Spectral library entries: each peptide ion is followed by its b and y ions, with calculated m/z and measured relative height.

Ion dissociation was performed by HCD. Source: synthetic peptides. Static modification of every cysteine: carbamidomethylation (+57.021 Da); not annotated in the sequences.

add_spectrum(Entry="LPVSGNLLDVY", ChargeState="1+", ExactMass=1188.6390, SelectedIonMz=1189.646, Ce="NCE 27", msms=[(211.1441,7.0,"b(2)"),(281.1496,1.0,"y(2)"),(310.2125,6.0,"b(3)"),(397.2445,9.0,"b(4)"),(454.2660,5.0,"b(5)"),(509.2606,2.0,"y(4)"),(568.3090,62.0,"b(6)"),(622.3447,2.0,"y(5)"),(681.3930,90.0,"b(7)"),(736.3876,1.0,"y(6)"),(793.4091,1.0,"y(7)"),(794.4771,38.0,"b(8)"),(880.4411,6.0,"y(8)"),(909.5040,100.0,"b(9)"),(1008.5724,55.0,"b(10)"),(1076.5623,11.0,"y(10)")])

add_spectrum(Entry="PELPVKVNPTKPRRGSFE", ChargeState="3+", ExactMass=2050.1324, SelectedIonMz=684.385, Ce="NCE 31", msms=[(148.0604,5.1,"y(1)"),(227.1026,50.6,"b(2)"),(295.1288,1.3,"y(2)"),(340.1867,22.8,"b(3)"),(587.8200,1.3,"y(10)^2+"),(644.8415,3.8,"y(11)^2+"),(694.3757,10.1,"y(12)^2+"),(758.4232,11.4,"y(13)^2+"),(807.9573,7.6,"y(14)^2+"),(856.4838,100.0,"y(15)^2+"),(913.0258,15.2,"y(16)^2+"),(977.5471,6.3,"y(17)^2+")])

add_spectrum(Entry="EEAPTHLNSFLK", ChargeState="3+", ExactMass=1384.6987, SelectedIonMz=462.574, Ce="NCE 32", msms=[(147.1128,44.0,"y(1)"),(259.0925,9.0,"b(2)"),(260.1969,21.0,"y(2)"),(407.2653,7.0,"y(3)"),(429.7452,82.0,"y(7)^2+"),(480.2691,55.0,"y(8)^2+"),(494.2973,14.0,"y(4)"),(528.7955,100.0,"y(9)^2+"),(564.3140,40.0,"y(10)^2+"),(608.3402,31.0,"y(5)"),(721.4243,47.0,"y(6)"),(858.4832,33.0,"y(7)"),(959.5309,23.0,"y(8)"),(979.4479,2.0,"b(9)"),(1056.5836,2.0,"y(9)")])

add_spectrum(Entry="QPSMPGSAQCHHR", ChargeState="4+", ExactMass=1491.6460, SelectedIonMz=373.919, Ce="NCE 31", msms=[(175.1190,100.0,"y(1)"),(225.1220,5.0,"y(3)^2+"),(226.1186,27.0,"b(2)"),(305.1374,4.0,"y(4)^2+"),(312.1779,65.0,"y(2)"),(313.1506,21.0,"b(3)"),(350.4946,21.0,"y(9)^3+"),(369.1666,18.0,"y(5)^2+"),(404.6852,27.0,"y(6)^2+"),(444.1911,19.0,"b(4)"),(448.2012,36.0,"y(7)^2+"),(449.2368,40.0,"y(3)"),(476.7119,53.0,"y(8)^2+"),(525.2383,49.0,"y(9)^2+"),(609.2674,62.0,"y(4)"),(737.3260,33.0,"y(5)"),(808.3631,16.0,"y(6)"),(895.3951,6.0,"y(7)"),(952.4166,20.0,"y(8)")])